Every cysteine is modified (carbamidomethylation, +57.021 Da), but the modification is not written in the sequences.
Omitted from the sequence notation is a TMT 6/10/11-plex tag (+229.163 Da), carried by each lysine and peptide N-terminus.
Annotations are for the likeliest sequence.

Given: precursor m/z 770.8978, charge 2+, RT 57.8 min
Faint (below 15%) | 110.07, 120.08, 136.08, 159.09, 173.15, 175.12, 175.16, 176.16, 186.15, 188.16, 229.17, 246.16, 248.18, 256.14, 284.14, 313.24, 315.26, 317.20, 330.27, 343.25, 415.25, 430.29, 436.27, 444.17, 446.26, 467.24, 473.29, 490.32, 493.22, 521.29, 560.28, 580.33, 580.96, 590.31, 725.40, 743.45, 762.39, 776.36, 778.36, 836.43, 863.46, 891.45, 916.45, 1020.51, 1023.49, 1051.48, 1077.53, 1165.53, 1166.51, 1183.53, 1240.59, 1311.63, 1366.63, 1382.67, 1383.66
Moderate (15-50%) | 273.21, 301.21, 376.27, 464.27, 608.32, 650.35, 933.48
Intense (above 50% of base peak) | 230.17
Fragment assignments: 136.08 [Y immonium], 159.09 [W immonium], 230.17 [cleaved tag], 256.14 [PW-28 internal], 273.21 [a1], 284.14 [PW internal], 301.21 [b1], 376.27 [y1], 436.27 [a2], 444.17 [PWC internal], 464.27 [b2], 467.24 [y5(2+)], 473.29 [y2-17], 490.32 [y2], 521.29 [b3], 580.33 [a4], 590.31 [b4-18], 608.32 [b4], 650.35 [y3], 762.39 [precursor-17(2+)], 836.43 [y4], 863.46 [a6], 891.45 [b6], 916.45 [y5-17], 933.48 [y5], 1020.51 [y6], 1023.49 [a7], 1051.48 [b7], 1077.53 [y7], 1165.53 [b8], 1240.59 [y8]
First choice: AYGSPWCNK
Reliability: very high
Could also be: -
PTMs: only the fixed ones | Elemental formula: C64[13C]8H107N15[15N]2O18S | Monoisotopic mass: 1539.7910 Da | Mass error: -6.4 ppm | Backbone bonds with an ion: 8 of 8 | Protein's organism: Mus musculus | Measured neutral mass: 1539.781 Da | Order taken from the database: none

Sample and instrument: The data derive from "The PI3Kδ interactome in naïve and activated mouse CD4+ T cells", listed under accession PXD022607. Species sampled: Mus musculus. Experimental condition: material: CD4+ T cell blasts; extract: streptavidin affinity purification; mixed: p110δ-AviTag vs control pull-down, unstimulated vs TCR-stimulated. Cleavage enzyme: trypsin. Acquired on Q Exactive Plus with HCD.